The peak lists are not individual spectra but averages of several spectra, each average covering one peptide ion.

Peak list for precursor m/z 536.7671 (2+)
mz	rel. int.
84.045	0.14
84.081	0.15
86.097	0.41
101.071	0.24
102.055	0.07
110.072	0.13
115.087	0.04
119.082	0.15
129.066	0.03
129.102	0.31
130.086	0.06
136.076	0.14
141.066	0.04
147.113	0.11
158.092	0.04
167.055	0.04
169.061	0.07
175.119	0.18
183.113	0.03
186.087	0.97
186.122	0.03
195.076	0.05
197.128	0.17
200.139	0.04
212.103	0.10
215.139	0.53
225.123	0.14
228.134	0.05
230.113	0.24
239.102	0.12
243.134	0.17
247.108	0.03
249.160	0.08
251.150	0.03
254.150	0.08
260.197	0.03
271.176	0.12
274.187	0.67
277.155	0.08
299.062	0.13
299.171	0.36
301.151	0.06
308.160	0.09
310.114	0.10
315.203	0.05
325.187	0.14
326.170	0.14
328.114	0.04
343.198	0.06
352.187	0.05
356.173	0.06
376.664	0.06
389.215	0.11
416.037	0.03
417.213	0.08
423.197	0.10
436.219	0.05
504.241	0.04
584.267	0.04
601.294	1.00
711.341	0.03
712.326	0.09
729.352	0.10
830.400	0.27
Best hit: ELTQPDDVR
Chance of being right: 0.99
Molecular formula: C44H73N13O18
Calculated monoisotopic mass: 1071.5197 Da
Explained intensity: 55%
From protein: ATP-dependent 6-phosphofructokinase isozyme 2 (pfkB, P06999)
Location: 198-206
Taxon: Escherichia coli
Labelled peaks: {"y1": 175.12, "y2": 274.19, "y3": 389.22, "y4": 504.24, "y5": 601.29, "y5^2": 301.15, "y6": 729.35, "y7": 830.40, "b2": 243.13, "y1-NH3": 158.09, "y5-NH3": 584.27, "y6-H2O": 711.34, "y6-NH3": 712.33, "y6-H2O^2": 356.17, "b2-H2O": 225.12, "b3-H2O": 326.17, "a1": 102.06, "a2": 215.14, "TQ-H2O internal": 212.10, "TQ internal": 230.11, "LTQ-H2O internal": 325.19, "PDD internal": 328.11, "LTQ internal": 343.20, "imm E-H2O": 84.05, "imm L/I": 86.10, "imm Q": 101.07}

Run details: Organism: Escherichia coli. Fragmented by HCD.